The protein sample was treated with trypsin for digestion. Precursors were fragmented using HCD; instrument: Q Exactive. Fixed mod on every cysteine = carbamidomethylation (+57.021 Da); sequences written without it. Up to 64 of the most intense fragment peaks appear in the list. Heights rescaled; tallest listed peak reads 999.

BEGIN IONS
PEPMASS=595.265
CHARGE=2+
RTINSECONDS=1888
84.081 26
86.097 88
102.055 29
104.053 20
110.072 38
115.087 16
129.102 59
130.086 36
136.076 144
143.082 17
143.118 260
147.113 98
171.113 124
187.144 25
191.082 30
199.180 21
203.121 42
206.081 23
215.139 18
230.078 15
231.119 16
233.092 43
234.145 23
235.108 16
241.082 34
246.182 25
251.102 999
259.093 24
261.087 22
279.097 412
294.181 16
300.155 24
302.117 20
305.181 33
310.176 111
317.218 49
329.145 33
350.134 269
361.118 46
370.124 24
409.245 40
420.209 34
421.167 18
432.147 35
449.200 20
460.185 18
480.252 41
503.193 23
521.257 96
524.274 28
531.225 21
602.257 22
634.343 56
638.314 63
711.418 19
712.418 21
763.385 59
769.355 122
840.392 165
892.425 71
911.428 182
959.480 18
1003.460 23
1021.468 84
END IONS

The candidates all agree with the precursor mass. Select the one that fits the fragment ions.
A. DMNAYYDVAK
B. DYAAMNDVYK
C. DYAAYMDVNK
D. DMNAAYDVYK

Select B (DYAAMNDVYK). Matched b and y fragment ions: 4 for A, 11 for B, 7 for C and 7 for D.

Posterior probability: 0.99
Interpreted peaks: 147.113 (y1); 310.176 (y2); 409.245 (y3); 524.274 (y4); 638.314 (y5); 769.355 (y6); 840.392 (y7); 911.428 (y8); 279.097 (b2); 350.134 (b3); 421.167 (b4); 129.102 (y1-H2O); 130.086 (y1-NH3); 261.087 (b2-H2O); 251.102 (a2); 115.087 (int AA-CO); 143.082 (int AA); 230.078 (int ND); 235.108 (int YA); 329.145 (int NDV); 361.118 (int MND); 460.185 (int MNDV); 84.081 (immonium K-NH3); 104.053 (immonium M); 136.076 (immonium Y)